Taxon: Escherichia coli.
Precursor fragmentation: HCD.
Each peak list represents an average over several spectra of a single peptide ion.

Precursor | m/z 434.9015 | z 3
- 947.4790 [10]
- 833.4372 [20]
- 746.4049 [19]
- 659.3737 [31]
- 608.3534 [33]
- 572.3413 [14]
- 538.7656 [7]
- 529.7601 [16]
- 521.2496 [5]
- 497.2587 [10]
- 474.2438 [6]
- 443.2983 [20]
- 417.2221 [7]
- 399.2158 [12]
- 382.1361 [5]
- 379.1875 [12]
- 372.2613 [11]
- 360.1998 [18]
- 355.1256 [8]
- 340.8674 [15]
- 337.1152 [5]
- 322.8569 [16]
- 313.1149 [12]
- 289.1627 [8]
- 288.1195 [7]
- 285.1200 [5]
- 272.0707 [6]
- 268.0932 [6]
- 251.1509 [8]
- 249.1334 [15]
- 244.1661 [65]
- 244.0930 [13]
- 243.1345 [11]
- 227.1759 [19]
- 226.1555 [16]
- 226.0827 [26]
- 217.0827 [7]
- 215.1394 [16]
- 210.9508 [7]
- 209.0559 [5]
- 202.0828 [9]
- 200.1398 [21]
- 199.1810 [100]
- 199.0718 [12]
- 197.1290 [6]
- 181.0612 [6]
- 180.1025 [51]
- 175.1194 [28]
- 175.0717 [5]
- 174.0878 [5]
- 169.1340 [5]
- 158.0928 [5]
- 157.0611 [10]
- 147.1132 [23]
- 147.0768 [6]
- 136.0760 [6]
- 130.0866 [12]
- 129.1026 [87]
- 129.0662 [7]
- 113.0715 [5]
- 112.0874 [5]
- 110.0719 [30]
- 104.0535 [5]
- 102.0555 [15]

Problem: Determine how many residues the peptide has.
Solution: Residues: 12.

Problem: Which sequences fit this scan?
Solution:
  LIENSSSEAKPK (99%)

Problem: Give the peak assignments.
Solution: 147.1132 y1 +K, 244.1661 y2 +P, 372.2613 y3 +K, 443.2983 y4 +A, 572.3413 y5 +E, 659.3737 y6 +S, 746.4049 y7 +S, 833.4372 y8 +S, 417.2221 y8++, 947.4790 y9 +N, 474.2438 y9++, 538.7656 y10++ +E, 227.1759 b2 +LI, 129.1026 y1-H2O, 130.0866 y1-NH3, 226.1555 y2-H2O, 529.7601 y10-H2O++, 199.1810 a2, 288.1195 internal SEA, 102.0555 imm. E

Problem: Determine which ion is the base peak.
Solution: m/z: 199.1810 | Ion: a2 | Description: the first 2 residues (LI), charge 1+, minus CO

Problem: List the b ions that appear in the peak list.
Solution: b2.